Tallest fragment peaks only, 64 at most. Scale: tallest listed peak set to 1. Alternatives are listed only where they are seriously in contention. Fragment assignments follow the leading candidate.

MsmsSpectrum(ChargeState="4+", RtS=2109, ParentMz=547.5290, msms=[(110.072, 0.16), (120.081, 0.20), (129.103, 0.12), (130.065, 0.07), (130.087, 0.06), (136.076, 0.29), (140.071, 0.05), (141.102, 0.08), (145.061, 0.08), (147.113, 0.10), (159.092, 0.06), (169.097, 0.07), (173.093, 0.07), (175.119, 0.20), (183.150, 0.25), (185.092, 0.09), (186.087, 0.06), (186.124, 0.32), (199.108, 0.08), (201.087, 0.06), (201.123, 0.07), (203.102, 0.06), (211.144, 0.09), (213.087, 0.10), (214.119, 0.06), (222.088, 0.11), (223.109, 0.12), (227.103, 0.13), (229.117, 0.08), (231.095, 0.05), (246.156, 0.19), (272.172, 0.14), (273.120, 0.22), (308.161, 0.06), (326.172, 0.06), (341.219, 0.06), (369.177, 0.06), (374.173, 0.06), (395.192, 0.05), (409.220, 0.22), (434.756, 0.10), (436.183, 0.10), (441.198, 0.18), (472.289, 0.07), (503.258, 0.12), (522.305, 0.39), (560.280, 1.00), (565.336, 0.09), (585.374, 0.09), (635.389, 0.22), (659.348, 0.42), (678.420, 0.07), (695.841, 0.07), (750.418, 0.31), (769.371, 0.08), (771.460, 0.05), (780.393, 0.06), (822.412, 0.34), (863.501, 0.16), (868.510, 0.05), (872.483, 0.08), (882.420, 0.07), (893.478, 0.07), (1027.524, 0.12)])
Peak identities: 147.11 is y1 +K | 1027.52 is y8 | 695.84 is y11^2 +PEH | 769.37 is y12^2 +F | 882.42 is y14^2 +PE | 214.12 is b2 +NV | 129.10 is y1-H2O | 130.09 is y1-NH3 | 780.39 is b7-NH3 | 186.12 is a2 | 110.07 is imm(H) | 120.08 is imm(F)
Top candidate: NVPLPEFPEHPFQEEHLK
Posterior probability: 90%
Modifications: none; Precursor error: +3.3 ppm; Matched intensity: 16%; Protein: Insulin-degrading enzyme (IDE, P14735); Residues: 282-299; Taxon: Homo sapiens; Residues whose order the peaks leave open: N1-V2, P3-L4, P5-E6, P8-H10, P11-L17
Further peaks fit a co-eluting peptide: ETLDILYAR, 2+, precursor 547.30. Ions: 175.12 is y1 | 231.10 is b2 | 246.16 is y2 | 409.22 is y3 | 522.31 is y4 | 635.39 is y5 | 750.42 is y6 | 863.50 is y7

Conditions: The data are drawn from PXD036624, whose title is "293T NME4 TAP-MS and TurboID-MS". The sample is from Homo sapiens. Conditions of this sample: strain: HEK293T; material: cells; treatment: bait: NME4. Proteins were cut into peptides with trypsin. The peptide ions were fragmented by HCD; the mass spectrometer was Q Exactive HF.